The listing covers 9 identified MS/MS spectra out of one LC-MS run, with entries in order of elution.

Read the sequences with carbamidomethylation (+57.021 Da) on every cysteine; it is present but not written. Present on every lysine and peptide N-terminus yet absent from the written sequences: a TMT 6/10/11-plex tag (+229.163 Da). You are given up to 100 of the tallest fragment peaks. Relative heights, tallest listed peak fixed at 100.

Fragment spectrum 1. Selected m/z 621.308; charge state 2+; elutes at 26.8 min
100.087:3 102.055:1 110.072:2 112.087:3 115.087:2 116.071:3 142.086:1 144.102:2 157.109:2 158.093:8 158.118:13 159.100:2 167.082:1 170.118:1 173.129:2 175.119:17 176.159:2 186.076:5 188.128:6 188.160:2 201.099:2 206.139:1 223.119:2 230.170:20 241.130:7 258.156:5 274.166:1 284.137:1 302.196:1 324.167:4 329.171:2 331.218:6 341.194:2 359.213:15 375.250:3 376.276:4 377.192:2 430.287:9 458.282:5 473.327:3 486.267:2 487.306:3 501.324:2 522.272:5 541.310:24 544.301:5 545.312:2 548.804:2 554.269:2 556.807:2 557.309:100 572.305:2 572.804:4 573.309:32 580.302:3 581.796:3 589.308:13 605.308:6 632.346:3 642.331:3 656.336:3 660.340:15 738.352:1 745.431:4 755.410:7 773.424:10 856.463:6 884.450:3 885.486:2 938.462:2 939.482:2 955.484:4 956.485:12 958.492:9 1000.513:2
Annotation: 175.119 y1, 359.213 b1, 458.282 b2, 573.309 b3, 660.340 b4, 773.424 b5, 157.109 y1-H2O, 158.093 y1-NH3, 258.156 y2-CH4SO, 605.308 y5-CH4SO, 642.331 b4-H2O, 755.410 b5-H2O, 856.463 b6-CH4SO, 331.218 a1, 430.287 a2, 545.312 a3, 632.346 a4, 745.431 a5, 589.308 precursor-CH4SO 2+, 102.055 imm. E, 112.087 imm. R-NH3, 230.170 whole tag
Best match: EVDSLM(+15.99)M(+15.99)R (prob. 99%)
Cleavages seen: 6 of 7
Protein's organism: Mus musculus

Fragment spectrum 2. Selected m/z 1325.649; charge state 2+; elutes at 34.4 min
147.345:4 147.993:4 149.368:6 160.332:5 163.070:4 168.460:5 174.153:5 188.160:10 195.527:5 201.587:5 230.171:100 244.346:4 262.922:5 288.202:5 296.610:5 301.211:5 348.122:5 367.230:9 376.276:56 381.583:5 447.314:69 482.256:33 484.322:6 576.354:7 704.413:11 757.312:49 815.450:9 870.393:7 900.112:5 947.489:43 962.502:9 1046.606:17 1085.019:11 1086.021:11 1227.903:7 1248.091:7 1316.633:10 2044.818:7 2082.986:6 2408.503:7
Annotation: 376.276 y1, 447.314 y2, 576.354 y3, 704.413 y4, 962.502 y6, 947.489 y13 2+, 1085.019 y15 2+, 367.230 b1, 482.256 b2, 757.312 b4, 870.393 b5, 815.450 y5-H2O, 1316.633 precursor-H2O 2+, 230.171 whole tag
Best match: HDCDLLREQYEEEQEAK (prob. 99%)
Cleavages seen: 9 of 16

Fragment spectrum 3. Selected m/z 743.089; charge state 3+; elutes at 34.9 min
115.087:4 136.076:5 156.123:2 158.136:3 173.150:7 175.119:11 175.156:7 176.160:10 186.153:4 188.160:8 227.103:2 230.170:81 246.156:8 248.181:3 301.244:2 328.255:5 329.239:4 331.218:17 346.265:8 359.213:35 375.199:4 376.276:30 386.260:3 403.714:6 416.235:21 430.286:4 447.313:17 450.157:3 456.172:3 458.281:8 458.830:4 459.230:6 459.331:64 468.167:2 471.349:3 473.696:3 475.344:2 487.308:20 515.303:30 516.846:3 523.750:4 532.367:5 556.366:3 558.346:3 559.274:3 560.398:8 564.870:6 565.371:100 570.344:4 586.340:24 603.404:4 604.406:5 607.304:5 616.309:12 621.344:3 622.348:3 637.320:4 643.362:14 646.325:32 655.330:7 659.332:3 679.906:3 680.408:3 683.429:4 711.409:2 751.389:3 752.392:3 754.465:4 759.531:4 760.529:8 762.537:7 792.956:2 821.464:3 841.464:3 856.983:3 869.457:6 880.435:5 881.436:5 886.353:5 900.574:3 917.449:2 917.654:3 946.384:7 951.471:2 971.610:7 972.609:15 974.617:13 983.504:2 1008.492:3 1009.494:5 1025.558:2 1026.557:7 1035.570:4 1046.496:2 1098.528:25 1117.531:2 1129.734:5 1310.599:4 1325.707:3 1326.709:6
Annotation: 376.276 y1, 447.313 y2, 560.398 y3, 917.654 y4, 459.331 y4 2+, 516.846 y5 2+, 1129.734 y6, 565.371 y6 2+, 679.906 y9 2+, 792.956 y11 2+, 821.464 y12 2+, 856.983 y13 2+, 359.213 b1, 416.235 b2, 515.303 b3, 586.340 b4, 643.362 b5, 869.457 b7, 983.504 b9, 1098.528 b10, 1310.599 b12, 430.286 y2-NH3, 556.366 y6-H2O 2+, 331.218 a1, 487.308 a3, 558.346 a4, 841.464 a7, 227.103 int(PE), 456.172 int(PEGGD), 471.349 int(KL), 570.344 int(PDK), 683.429 int(PDKL), 754.465 int(PDKLA), 230.170 whole tag, 680.408 y9 2+ M+1
Best match: EGVAGPEGGDPDKLAK (prob. 99%)
Cleavages seen: 13 of 15
Protein's organism: Mus musculus

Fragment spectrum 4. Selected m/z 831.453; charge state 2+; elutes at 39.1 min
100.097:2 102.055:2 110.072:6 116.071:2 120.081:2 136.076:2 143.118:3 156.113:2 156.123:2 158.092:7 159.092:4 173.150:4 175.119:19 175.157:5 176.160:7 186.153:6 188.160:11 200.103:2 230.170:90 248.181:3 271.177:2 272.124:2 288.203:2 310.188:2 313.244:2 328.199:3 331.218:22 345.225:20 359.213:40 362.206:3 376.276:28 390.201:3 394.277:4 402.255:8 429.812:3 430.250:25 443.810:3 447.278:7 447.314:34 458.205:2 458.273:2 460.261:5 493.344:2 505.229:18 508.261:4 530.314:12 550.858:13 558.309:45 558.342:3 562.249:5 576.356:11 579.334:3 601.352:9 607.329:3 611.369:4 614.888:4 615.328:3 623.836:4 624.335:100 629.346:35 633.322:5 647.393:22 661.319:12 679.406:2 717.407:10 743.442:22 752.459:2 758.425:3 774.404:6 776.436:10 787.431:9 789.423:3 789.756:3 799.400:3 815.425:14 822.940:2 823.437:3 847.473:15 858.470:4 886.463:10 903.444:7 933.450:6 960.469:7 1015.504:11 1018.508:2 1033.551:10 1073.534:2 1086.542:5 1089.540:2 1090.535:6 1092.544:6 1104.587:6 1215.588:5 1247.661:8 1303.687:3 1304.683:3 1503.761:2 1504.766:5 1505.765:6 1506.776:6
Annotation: 376.276 y1, 447.314 y2, 576.356 y3, 647.393 y4, 776.436 y5, 847.473 y6, 1033.551 y7, 1104.587 y8, 1303.687 y10, 359.213 b1, 430.250 b2, 558.309 b3, 629.346 b4, 815.425 b5, 886.463 b6, 1015.504 b7, 1086.542 b8, 1215.588 b9, 558.342 y3-H2O, 758.425 y5-H2O, 331.218 a1, 402.255 a2, 530.314 a3, 601.352 a4, 787.431 a5, 858.470 a6, 822.940 precursor-NH3 2+, 200.103 int(AQ), 272.124 int(AEA), 458.205 int(AWAE), 102.055 imm. E, 159.092 imm. W, 230.170 whole tag, 823.437 precursor-NH3 2+ M+1, 1304.683 y10 M+1
Best match: EAQAWAEAEAK (prob. 99%)
Cleavages seen: 10 of 10
Protein's organism: Mus musculus

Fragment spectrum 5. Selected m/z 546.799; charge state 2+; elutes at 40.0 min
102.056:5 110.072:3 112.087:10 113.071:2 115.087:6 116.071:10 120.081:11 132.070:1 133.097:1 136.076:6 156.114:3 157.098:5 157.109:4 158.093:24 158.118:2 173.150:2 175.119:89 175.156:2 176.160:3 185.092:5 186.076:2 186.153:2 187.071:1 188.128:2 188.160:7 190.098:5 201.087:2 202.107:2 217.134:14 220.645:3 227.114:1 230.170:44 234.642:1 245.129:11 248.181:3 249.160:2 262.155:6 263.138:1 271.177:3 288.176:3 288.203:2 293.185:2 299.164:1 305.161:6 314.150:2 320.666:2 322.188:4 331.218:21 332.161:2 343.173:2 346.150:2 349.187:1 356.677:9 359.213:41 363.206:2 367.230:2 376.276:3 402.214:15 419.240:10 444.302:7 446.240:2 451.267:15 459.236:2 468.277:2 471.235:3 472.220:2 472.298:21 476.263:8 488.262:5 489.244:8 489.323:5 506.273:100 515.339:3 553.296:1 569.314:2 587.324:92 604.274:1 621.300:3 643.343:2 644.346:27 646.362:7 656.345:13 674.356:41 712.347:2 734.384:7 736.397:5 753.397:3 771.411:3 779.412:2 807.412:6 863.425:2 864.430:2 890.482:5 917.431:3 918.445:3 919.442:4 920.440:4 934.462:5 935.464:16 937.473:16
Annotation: 175.119 y1, 322.188 y2, 419.240 y3, 506.273 y4, 621.300 y5, 734.384 y6, 359.213 b1, 472.298 b2, 587.324 b3, 674.356 b4, 771.411 b5, 157.109 y1-H2O, 158.093 y1-NH3, 305.161 y2-NH3, 402.214 y3-NH3, 488.262 y4-H2O, 489.244 y4-NH3, 245.129 y4-NH3 2+, 604.274 y5-NH3, 569.314 b3-H2O, 656.345 b4-H2O, 753.397 b5-H2O, 331.218 a1, 444.302 a2, 646.362 a4, 157.098 int(SP-CO), 185.092 int(SP), 314.150 int(SPF-H2O), 332.161 int(SPF), 102.056 imm. E, 112.087 imm. R-NH3, 120.081 imm. F, 230.170 whole tag
Best match: ELDSPFR (prob. 99%)
Cleavages seen: 6 of 6
Protein's organism: Mus musculus

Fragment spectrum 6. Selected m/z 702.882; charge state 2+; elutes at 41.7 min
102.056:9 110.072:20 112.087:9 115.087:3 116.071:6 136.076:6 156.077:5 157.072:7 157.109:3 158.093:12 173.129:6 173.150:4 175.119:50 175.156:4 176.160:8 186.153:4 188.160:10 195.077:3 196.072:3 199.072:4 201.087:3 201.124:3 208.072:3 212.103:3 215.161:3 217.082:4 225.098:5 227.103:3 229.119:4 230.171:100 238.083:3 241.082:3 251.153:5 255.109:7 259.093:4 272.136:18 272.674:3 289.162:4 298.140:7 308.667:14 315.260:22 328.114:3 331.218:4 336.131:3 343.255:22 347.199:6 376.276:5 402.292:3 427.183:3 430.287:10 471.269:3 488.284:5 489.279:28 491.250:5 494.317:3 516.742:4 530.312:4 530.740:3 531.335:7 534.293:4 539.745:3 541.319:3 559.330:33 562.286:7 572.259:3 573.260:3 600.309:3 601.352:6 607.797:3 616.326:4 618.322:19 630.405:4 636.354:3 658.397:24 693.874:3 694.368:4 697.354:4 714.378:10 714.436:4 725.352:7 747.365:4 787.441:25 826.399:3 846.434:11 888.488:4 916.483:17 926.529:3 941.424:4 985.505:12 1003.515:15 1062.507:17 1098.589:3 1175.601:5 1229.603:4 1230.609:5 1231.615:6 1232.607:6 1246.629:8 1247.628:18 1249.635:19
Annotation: 175.119 y1, 289.162 y2, 489.279 y4, 618.322 y5, 747.365 y6, 846.434 y7, 1062.507 y9, 343.255 b1, 430.287 b2, 559.330 b3, 658.397 b4, 787.441 b5, 916.483 b6, 1003.515 b7, 157.109 y1-H2O, 158.093 y1-NH3, 272.136 y2-NH3, 471.269 y4-H2O, 600.309 y5-H2O, 541.319 b3-H2O, 985.505 b7-H2O, 1098.589 b8-H2O, 315.260 a1, 402.292 a2, 531.335 a3, 630.405 a4, 888.488 a6, 693.874 precursor-H2O 2+, 694.368 precursor-NH3 2+, 173.129 int(SI-CO), 199.072 int(SE-H2O), 201.124 int(SI), 217.082 int(SE), 229.119 int(EV), 241.082 int(EE-H2O), 259.093 int(EE), 102.056 imm. E, 112.087 imm. R-NH3, 230.171 whole tag
Best match: LSEVEESINR (prob. 99%)
Cleavages seen: 9 of 9
Protein's organism: Mus musculus

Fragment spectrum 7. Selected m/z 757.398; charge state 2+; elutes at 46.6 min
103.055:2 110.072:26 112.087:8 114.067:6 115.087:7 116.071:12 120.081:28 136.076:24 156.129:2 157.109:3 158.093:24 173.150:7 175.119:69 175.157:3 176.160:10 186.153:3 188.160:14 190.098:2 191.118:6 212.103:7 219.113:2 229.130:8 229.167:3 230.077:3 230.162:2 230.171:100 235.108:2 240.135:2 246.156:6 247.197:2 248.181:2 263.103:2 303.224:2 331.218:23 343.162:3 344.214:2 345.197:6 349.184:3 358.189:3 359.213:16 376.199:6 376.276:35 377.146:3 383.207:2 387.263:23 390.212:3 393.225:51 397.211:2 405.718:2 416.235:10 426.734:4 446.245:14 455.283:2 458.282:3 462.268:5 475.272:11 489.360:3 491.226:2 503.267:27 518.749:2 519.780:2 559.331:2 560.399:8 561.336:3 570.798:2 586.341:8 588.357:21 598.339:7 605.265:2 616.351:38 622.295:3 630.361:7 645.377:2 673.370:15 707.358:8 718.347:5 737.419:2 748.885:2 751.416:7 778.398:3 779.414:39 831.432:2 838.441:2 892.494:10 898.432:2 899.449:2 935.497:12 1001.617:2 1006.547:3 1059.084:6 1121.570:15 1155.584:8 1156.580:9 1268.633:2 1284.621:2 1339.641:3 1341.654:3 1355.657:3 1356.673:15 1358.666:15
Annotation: 175.119 y1, 246.156 y2, 393.225 y3, 622.295 y5, 1155.584 y10, 359.213 b1, 416.235 b2, 503.267 b3, 616.351 b4, 779.414 b5, 892.494 b6, 1006.547 b7, 1121.570 b8, 1268.633 b9, 157.109 y1-H2O, 158.093 y1-NH3, 229.130 y2-NH3, 376.199 y3-NH3, 491.226 y4-NH3, 605.265 y5-NH3, 718.347 y6-NH3, 598.339 b4-H2O, 331.218 a1, 475.272 a3, 588.357 a4, 751.416 a5, 748.885 precursor-NH3 2+, 191.118 int(FA-CO), 219.113 int(FA), 230.077 int(ND), 235.108 int(DF-CO), 263.103 int(DF), 343.162 int(LND), 377.146 int(NDF), 112.087 imm. R-NH3, 120.081 imm. F, 136.076 imm. Y, 230.171 whole tag, 1156.580 y10 M+1
Best match: EGSIYLNDFAR (prob. 99%)
Cleavages seen: 10 of 10
Protein's organism: Mus musculus

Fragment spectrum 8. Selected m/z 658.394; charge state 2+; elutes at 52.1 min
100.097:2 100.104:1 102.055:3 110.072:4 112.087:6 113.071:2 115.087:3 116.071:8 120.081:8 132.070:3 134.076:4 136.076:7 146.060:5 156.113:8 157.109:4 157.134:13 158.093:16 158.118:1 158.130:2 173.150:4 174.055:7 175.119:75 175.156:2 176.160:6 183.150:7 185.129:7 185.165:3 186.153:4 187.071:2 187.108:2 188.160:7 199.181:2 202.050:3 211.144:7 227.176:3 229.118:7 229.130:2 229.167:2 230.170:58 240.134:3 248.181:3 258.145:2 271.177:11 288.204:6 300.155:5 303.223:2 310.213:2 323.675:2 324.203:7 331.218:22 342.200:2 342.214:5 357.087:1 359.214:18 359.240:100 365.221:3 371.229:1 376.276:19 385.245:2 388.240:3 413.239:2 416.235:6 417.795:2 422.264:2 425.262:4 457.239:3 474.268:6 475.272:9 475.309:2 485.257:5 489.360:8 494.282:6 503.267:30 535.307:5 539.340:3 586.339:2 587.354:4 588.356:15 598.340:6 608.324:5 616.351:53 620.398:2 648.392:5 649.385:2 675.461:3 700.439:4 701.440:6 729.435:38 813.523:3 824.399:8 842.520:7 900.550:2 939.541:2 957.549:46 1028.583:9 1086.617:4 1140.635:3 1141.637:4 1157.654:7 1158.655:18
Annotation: 175.119 y1, 288.204 y2, 359.240 y3, 474.268 y4, 587.354 y5, 700.439 y6, 813.523 y7, 900.550 y8, 359.214 b1, 416.235 b2, 503.267 b3, 616.351 b4, 729.435 b5, 842.520 b6, 957.549 b7, 1028.583 b8, 157.109 y1-H2O, 158.093 y1-NH3, 271.177 y2-NH3, 342.214 y3-NH3, 457.239 y4-NH3, 485.257 b3-H2O, 598.340 b4-H2O, 939.541 b7-H2O, 331.218 a1, 388.240 a2, 475.272 a3, 588.356 a4, 701.440 a5, 649.385 precursor-H2O 2+, 157.134 int(AI-CO), 185.129 int(AI), 187.071 int(DA), 199.181 int(II-CO), 227.176 int(II), 229.118 int(LD), 240.134 int(GSI-H2O), 258.145 int(GSI), 300.155 int(LDA), 371.229 int(GSII), 413.239 int(ILDA), 102.055 imm. E, 112.087 imm. R-NH3, 230.170 whole tag
Best match: EGSIILDAIR (prob. 99%)
Cleavages seen: 9 of 9
Protein's organism: Mus musculus

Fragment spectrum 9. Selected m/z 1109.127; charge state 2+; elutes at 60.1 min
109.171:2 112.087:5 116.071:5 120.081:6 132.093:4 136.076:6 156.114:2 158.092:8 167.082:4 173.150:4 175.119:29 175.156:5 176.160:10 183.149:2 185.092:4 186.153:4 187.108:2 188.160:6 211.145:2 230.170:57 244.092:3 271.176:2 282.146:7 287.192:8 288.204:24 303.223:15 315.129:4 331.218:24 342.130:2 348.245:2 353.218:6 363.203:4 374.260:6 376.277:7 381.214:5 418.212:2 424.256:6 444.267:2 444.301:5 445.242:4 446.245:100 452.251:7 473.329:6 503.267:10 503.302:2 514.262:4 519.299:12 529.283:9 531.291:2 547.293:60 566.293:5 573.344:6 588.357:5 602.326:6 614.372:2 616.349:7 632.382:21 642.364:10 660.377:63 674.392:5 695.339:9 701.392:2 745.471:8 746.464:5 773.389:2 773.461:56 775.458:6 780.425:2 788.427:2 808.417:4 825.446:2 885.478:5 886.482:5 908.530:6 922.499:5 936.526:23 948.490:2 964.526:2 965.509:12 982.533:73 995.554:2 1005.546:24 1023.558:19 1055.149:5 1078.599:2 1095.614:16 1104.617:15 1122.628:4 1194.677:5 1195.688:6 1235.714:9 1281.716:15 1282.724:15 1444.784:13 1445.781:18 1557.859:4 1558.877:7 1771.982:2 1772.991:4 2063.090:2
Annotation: 175.119 y1, 288.204 y2, 531.291 y4, 602.326 y5, 701.392 y6, 788.427 y7, 885.478 y8, 982.533 y9, 1095.614 y10, 1194.677 y11, 1281.716 y12, 1444.784 y13, 1557.859 y14, 1771.982 y16, 331.218 b1, 446.245 b2, 547.293 b3, 660.377 b4, 773.461 b5, 936.526 b6, 1023.558 b7, 1122.628 b8, 1235.714 b9, 158.092 y1-NH3, 271.176 y2-NH3, 514.262 y4-NH3, 964.526 y9-H2O, 965.509 y9-NH3, 1078.599 y10-NH3, 529.283 b3-H2O, 642.364 b4-H2O, 1005.546 b7-H2O, 1104.617 b8-H2O, 303.223 a1, 519.299 a3, 632.382 a4, 745.471 a5, 908.530 a6, 167.082 int(PS-H2O), 183.149 int(LP-CO), 185.092 int(PS), 187.108 int(SV), 211.145 int(LP), 244.092 int(NE), 282.146 int(PPS), 315.129 int(ANE), 381.214 int(PPSV), 452.251 int(PPSVA), 566.293 int(PPSVAN), 112.087 imm. R-NH3, 136.076 imm. Y, 230.170 whole tag, 886.482 y8 M+1, 1195.688 y11 M+1, 1282.724 y12 M+1, 1445.781 y13 M+1
Best match: TDTLLYSVLPPSVANELR (prob. 99%)
Cleavages seen: 16 of 17
Protein's organism: Mus musculus

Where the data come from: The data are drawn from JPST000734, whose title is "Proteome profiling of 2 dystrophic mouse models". The sample was prepared from Mus musculus. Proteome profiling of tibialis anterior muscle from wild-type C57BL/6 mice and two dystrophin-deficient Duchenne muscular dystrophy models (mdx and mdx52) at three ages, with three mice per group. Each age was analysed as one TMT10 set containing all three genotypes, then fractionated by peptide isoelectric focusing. Recorded for this sample: strain: C57BL/6 background; material: tibialis anterior muscle; health: mixed: healthy and Duchenne muscular dystrophy models; time: 16 weeks of age; multiplexed genotypes: wild type, mdx, mdx52 (3 mice each); fraction: IEF fraction 33. Digestion protease: trypsin. Peptides were fragmented with HCD and the spectra were recorded on Q Exactive.